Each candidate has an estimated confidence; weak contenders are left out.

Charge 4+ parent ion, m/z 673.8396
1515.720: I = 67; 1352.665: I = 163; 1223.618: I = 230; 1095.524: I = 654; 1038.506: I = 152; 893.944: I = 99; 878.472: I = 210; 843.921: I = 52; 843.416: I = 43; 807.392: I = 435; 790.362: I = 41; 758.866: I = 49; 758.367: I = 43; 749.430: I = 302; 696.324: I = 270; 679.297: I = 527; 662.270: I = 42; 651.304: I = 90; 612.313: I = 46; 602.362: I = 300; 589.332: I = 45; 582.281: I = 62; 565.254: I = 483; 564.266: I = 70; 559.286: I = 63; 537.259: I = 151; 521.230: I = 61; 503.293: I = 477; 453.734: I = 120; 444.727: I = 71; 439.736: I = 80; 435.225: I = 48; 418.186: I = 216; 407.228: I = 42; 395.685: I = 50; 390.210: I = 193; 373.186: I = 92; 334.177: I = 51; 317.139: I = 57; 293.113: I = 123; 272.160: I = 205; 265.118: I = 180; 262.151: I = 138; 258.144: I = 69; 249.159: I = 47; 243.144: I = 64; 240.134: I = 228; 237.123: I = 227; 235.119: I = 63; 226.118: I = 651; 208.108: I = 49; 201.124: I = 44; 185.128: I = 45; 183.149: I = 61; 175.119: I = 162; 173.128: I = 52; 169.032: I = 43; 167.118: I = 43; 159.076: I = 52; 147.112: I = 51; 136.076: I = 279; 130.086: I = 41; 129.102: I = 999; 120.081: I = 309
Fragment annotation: y1 = 175.119, y2 = 262.151, y3 = 390.210, y4 = 503.293, y5 = 602.362, y6 = 749.430, y7 = 878.472, y7 2+ = 439.736, y8 = 1038.506, y9 = 1095.524, y10 = 1223.618, y10 2+ = 612.313, y11 = 1352.665, y12 = 1515.720, y12 2+ = 758.367, y14 2+ = 843.416, y15 2+ = 893.944, b2 = 317.139, b3 = 418.186, b4 = 565.254, b5 = 679.297, b6 = 807.392, b7 2+ = 453.734, y3-NH3 = 373.186, y4-H2O 2+ = 243.144, b5-NH3 = 662.270, b6-NH3 = 790.362, b6-NH3 2+ = 395.685, b7-H2O 2+ = 444.727, a4 = 537.259, a5 = 651.304, int(TG) = 159.076, int(VT-CO) = 173.128, int(VT) = 201.124, int(EK-H2O) = 240.134, int(EK) = 258.144, int(YE-CO) = 265.118, int(TGL) = 272.160, int(YE) = 293.113, int(GLY) = 334.177, int(TGLY) = 435.225, imm F = 120.081, imm Y = 136.076, y12 2+ M+1 = 758.866, y14 2+ M+1 = 843.921
Best candidate: RC(cam)TFNKVTGLYEKGC(cam)EFVLQSR - high, 99%
Modifications: carbamidomethylation on C2 and carbamidomethylation on C15; Precursor error: +1.2 ppm; Intensity explained: 72%; Backbone bonds with an ion: 19 of 21

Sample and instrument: The sample is from Homo sapiens. Sample details: clinical group: histologically normal; time: adult; material: rectum; extract: basic reversed-phase peptide fractionation; method: basic reversed-phase fractionation, LTQ Orbitrap Elite; fraction: 03. Proteins were digested with trypsin. Peptides were fragmented with HCD.